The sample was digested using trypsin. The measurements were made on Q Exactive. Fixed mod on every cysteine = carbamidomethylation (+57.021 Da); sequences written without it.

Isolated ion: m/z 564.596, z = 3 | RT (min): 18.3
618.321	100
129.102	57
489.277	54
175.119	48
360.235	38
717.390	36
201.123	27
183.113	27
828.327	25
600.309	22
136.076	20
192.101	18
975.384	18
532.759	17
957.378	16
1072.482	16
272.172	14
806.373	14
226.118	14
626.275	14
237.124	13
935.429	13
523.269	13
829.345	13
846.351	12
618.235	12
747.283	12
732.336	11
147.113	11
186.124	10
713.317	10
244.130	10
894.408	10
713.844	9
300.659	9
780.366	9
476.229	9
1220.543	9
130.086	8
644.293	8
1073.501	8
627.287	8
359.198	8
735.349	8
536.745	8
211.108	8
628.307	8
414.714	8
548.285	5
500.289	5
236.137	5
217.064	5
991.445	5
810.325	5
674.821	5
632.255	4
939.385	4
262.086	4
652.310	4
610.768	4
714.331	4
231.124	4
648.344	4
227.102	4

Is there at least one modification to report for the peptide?
Negative.

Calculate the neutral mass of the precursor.
(m/z − 1.00728) × 3 = 1690.766 Da.

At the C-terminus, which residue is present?
R (arginine).

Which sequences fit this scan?
EVDKGDSDEVEEGKR
Conf.: secure

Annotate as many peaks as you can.
175.119 = y1, 360.235 = y3, 489.277 = y4, 618.321 = y5, 717.390 = y6, 359.198 = y6(2+), 1220.543 = y11, 610.768 = y11(2+), 674.821 = y12(2+), 732.336 = y13(2+), 644.293 = b6, 846.351 = b8, 975.384 = b9, 236.137 = y4-18(2+), 600.309 = y5-18, 300.659 = y5-18(2+), 414.714 = y7-18(2+), 211.108 = b2-18, 626.275 = b6-18, 713.317 = b7-18, 828.327 = b8-18, 957.378 = b9-18, 201.123 = a2, 186.124 = internal KG, 244.130 = internal DK

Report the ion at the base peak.
The signal at m/z 618.321 is annotated y5: the last 5 residues (EEGKR), charge 1+.

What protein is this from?
MICU1 (MEDL_21600, A0A8S3RKA6), residues 24 to 38.